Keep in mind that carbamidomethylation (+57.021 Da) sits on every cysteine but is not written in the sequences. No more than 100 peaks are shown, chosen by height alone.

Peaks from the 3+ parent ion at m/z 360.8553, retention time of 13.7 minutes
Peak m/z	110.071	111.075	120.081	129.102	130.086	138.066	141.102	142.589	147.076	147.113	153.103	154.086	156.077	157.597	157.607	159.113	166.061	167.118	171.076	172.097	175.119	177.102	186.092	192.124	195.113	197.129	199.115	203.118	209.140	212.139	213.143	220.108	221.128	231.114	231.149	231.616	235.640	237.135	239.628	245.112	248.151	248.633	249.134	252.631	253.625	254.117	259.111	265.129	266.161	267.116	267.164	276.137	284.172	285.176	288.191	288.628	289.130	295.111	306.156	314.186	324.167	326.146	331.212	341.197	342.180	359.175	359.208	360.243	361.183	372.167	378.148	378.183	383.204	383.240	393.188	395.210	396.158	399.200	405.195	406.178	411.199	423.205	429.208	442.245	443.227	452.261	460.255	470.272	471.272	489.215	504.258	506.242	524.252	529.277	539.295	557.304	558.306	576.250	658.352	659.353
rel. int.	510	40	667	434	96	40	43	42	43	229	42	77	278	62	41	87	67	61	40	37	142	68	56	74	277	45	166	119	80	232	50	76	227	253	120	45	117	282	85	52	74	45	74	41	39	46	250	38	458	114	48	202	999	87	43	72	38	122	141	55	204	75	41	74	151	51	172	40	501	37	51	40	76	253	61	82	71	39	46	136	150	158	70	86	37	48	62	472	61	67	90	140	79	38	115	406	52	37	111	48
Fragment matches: 147.113: y1 +K; 284.172: y2 +H; 142.589: y2^2+; 383.240: y3 +V; 192.124: y3^2+; 470.272: y4 +S; 235.640: y4^2+; 557.304: y5 +S; 658.352: y6 +T; 276.137: b2 +KM[Oxidation]; 423.205: b3 +F; 524.252: b4 +T; 399.200: b7^2+ +SSV; 129.102: y1-H2O; 130.086: y1-NH3; 266.161: y2-H2O; 452.261: y4-H2O; 539.295: y5-H2O; 212.139: b2-CH4SO; 259.111: b2-NH3; 359.208: b3-CH4SO; 405.195: b3-H2O; 406.178: b3-NH3; 460.255: b4-CH4SO; 506.242: b4-H2O; 253.625: b4-H2O^2+; 254.117: b4-NH3^2+; 395.210: a3; 209.140: internal VH-CO; 237.135: internal VH; 267.116: internal M[Oxidation]F-CO; 295.111: internal M[Oxidation]F; 306.156: internal SVH-H2O; 324.167: internal SVH; 378.148: internal M[Oxidation]FT-H2O; 396.158: internal M[Oxidation]FT; 411.199: internal SSVH; 110.071: immonium H; 120.081: immonium F; 111.075: immonium H iso1; 213.143: b2-CH4SO iso1; 267.164: y2-H2O iso1; 285.176: y2 iso1; 471.272: y4 iso1; 558.306: y5 iso1; 659.353: y6 iso1
Likeliest peptide: KM[Oxidation]FTSSVHK, probability 99%
Modifications: oxidation on M2
Calculated mass: 1079.5434 Da
Mass error: +0.7 ppm
Share of listed intensity explained: 64%
Bond coverage: 7 of 8
Protein: Acrosomal protein KIAA1210 (KIAA1210, Q9ULL0)
Position in protein: 1628-1636
Protein's organism: Homo sapiens
Precursor neutral mass: 1079.544 Da
Order not fixed by the main ion series: K1-M2

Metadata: Source organism: Homo sapiens. Recorded for this sample: clinical group: histologically normal; time: adult; material: testis; extract: basic reversed-phase peptide fractionation; method: basic reversed-phase fractionation, LTQ Orbitrap Elite; fraction: 21. Enzyme used for proteolysis: trypsin. Fragmentation | HCD.